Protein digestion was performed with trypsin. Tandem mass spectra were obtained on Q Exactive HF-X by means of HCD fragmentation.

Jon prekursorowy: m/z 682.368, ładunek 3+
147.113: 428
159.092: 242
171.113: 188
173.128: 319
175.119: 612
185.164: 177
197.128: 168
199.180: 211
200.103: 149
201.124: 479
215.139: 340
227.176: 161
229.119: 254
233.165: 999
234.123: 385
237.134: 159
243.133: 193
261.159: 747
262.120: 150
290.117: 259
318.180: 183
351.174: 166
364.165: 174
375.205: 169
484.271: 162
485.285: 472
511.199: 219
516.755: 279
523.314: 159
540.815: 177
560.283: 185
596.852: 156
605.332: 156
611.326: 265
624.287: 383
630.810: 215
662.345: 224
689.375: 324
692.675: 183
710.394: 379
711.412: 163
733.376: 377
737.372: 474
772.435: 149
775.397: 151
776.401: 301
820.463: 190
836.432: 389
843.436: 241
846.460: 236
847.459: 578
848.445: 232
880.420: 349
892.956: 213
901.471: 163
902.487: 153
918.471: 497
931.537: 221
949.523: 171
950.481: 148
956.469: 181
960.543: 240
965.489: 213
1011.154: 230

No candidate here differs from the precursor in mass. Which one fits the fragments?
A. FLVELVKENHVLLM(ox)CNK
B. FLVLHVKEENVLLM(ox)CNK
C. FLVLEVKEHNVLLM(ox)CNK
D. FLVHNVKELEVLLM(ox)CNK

Candidate D, FLVHNVKELEVLLM(ox)CNK. Ion matches (b and y): 12 for A, 13 for B, 13 for C and 17 for D.

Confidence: 0.99
Peak annotations:
* 147.113 = y1
* 364.165 = y3
* 511.199 = y4
* 624.287 = y5
* 737.372 = y6
* 836.432 = y7
* 965.489 = y8
* 843.436 = y14++
* 892.956 = y15++
* 949.523 = y16++
* 261.159 = b2
* 611.326 = b5
* 710.394 = b6
* 484.271 = b8++
* 540.815 = b9++
* 605.332 = b10++
* 711.412 = b12++
* 560.283 = y5-CH4SO
* 772.435 = y7-CH4SO
* 233.165 = a2